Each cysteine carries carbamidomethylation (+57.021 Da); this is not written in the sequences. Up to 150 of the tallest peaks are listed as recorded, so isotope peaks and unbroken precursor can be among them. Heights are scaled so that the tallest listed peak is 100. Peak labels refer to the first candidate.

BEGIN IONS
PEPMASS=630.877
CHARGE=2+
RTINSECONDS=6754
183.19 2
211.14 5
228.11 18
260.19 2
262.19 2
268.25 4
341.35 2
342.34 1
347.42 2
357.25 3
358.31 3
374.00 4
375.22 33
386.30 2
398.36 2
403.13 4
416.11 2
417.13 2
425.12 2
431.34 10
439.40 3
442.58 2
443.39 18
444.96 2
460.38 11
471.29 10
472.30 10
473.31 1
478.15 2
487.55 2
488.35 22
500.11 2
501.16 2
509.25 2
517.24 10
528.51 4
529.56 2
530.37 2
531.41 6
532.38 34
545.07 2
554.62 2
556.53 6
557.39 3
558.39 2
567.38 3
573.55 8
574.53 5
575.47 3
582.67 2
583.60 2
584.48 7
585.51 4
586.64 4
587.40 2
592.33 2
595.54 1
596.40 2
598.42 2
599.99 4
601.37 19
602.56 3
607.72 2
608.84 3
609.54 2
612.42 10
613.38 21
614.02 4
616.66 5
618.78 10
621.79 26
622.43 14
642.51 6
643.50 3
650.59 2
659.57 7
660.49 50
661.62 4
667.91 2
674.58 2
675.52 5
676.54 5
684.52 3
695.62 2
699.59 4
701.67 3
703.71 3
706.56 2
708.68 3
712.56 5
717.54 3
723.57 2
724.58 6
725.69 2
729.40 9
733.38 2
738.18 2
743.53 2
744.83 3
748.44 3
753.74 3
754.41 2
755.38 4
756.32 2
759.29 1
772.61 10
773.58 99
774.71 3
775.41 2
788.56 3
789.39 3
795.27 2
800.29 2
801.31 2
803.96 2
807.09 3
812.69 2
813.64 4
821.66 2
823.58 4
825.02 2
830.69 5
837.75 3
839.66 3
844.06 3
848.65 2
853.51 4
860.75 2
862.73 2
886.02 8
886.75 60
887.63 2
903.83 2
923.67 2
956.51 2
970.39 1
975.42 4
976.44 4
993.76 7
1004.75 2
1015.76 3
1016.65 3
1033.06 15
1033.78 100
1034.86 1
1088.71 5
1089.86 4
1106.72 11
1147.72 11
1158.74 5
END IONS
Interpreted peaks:
- y2 +LK(+8), 268.25
- y3 +Y, 431.34
- y4 +T, 532.38
- y5 +Q, 660.49
- y6 +L, 773.58
- y7 +L, 886.75
- y8 +F, 1033.78
- y8++, 517.24
- y9 +N, 1147.72
- b2 +IN, 228.11
- b3 +F, 375.22
- b4 +L, 488.35
- b5 +L, 601.37
- b6 +Q, 729.40
- b9 +TYL, 1106.72
- y5-H2O, 642.51
- y8-H2O, 1015.76
- y8-NH3, 1016.65
- b2-NH3, 211.14
- b3-H2O, 357.25
- b3-NH3, 358.31
- b4-NH3, 471.29
- b5-NH3, 584.48
- b9-H2O, 1088.71
- a4, 460.38
- precursor-H2O++, 621.79
- b5 isotope, 602.56
- y5 isotope, 661.62
- y6 isotope, 774.71
- y7 isotope, 887.63
- y8 isotope, 1034.86
- b9-H2O isotope, 1089.86
Possible peptides: {"INFLLQTYLK(+8)": 0.99}
Monoisotopic mass: 1259.7369 Da
Matched intensity: 59%
Bonds covered: 9 of 9
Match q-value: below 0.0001
From protein: Uncharacterized protein (NWMN_0191, A0A0H3K6H8)
Protein's organism: Staphylococcus aureus
Residues whose order the peaks leave open: none

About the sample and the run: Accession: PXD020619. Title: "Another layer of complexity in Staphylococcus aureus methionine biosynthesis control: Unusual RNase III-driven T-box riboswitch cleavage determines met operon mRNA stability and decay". Sample origin: Staphylococcus aureus subsp. aureus str. Newman. Digestion protease: trypsin. The technique used to fragment the peptides was CID. Fragment tolerance: 0.5 m/z.